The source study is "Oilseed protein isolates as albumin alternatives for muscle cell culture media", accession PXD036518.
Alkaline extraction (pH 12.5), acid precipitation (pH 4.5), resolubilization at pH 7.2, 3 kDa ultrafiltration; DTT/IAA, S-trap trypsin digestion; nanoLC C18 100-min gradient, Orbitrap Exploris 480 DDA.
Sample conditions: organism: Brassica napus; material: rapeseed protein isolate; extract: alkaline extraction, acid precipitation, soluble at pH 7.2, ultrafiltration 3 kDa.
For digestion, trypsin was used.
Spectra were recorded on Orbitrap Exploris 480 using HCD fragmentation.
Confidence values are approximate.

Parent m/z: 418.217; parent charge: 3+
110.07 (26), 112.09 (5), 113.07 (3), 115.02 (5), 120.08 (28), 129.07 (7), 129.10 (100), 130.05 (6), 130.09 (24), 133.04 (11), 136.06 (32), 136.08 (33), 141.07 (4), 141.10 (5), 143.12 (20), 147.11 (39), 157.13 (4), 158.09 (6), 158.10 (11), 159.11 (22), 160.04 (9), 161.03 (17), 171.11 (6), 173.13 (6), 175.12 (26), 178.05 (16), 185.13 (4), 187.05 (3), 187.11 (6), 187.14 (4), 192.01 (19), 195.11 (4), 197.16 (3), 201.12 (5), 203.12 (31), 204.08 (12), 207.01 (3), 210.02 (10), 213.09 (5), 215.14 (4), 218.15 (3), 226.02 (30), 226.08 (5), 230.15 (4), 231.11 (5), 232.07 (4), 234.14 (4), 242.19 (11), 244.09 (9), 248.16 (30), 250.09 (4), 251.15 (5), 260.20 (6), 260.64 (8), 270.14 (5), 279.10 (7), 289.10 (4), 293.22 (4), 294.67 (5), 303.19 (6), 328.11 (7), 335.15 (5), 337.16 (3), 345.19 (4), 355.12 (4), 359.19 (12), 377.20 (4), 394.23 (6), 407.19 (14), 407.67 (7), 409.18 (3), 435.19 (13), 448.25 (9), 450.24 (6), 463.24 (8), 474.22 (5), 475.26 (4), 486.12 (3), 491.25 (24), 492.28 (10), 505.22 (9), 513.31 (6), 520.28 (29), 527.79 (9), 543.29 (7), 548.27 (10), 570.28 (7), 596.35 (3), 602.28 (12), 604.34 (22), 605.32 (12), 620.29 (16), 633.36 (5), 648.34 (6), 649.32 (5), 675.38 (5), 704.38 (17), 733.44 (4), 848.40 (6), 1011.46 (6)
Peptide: IKYDIENETK
Estimated confidence: 0.99
Modifications: none
Chemical formula: C55H89N13O20
Calculated mass: 1251.6347 Da
Intensity explained: 36%
Backbone bonds with an ion: 9 of 9
Order not shown by the fragments: none
Peaks accounted for: 129.10 -> y1-H2O, 130.09 -> y1-NH3, 136.08 -> imm. Y, 147.11 -> y1, 230.15 -> y2-H2O, 242.19 -> b2, 248.16 -> y2, 260.64 -> b4^2+, 359.19 -> y3-H2O, 377.20 -> y3, 407.19 -> int(KYD), 474.22 -> y4-NH3, 491.25 -> y4, 492.28 -> a4, 520.28 -> b4, 570.28 -> y9^2+, 602.28 -> y5-H2O, 620.29 -> y5, 633.36 -> b5, 848.40 -> y7, 1011.46 -> y8